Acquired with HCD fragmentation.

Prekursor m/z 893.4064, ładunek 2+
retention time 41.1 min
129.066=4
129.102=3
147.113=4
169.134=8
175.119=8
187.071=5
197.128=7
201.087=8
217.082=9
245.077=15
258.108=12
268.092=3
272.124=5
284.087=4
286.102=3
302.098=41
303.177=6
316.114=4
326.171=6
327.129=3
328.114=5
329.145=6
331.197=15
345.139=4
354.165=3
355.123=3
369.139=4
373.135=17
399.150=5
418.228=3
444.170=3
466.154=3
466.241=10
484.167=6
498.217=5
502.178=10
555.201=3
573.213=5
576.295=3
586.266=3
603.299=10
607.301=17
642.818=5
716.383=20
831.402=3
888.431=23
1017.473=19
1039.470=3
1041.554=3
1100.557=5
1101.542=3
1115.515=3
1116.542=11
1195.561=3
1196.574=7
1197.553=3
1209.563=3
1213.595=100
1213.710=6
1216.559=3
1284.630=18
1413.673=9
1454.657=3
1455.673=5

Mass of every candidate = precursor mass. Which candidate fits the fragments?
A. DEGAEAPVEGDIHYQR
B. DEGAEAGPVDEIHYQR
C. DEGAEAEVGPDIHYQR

A, namely DEGAEAPVEGDIHYQR. Compare the matched b and y ions: 18 for A, 15 for B and 16 for C.

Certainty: 99%
Fragment annotation: [(1213.595, "y10"), (302.098, "b3"), (888.431, "y7"), (716.383, "y5"), (1017.473, "y8"), (1284.630, "y11"), (373.135, "b4"), (607.301, "y10++"), (245.077, "b2"), (258.108, "internal EGA"), (1116.542, "y9"), (603.299, "y4"), (502.178, "b5"), (466.241, "y3"), (1413.673, "y12"), (217.082, "a2"), (201.087, "internal AE"), (175.119, "y1"), (169.134, "internal PV-CO"), (1196.574, "y10-NH3"), (197.128, "internal PV"), (329.145, "internal GAEA"), (303.177, "y2"), (484.167, "b5-H2O"), (326.171, "internal PVE"), (573.213, "b6"), (498.217, "internal PVEGD"), (642.818, "y11++"), (187.071, "internal EG"), (272.124, "internal AEA"), (345.139, "a4"), (129.066, "internal GA"), (284.087, "b3-H2O"), (555.201, "b6-H2O"), (355.123, "b4-H2O")]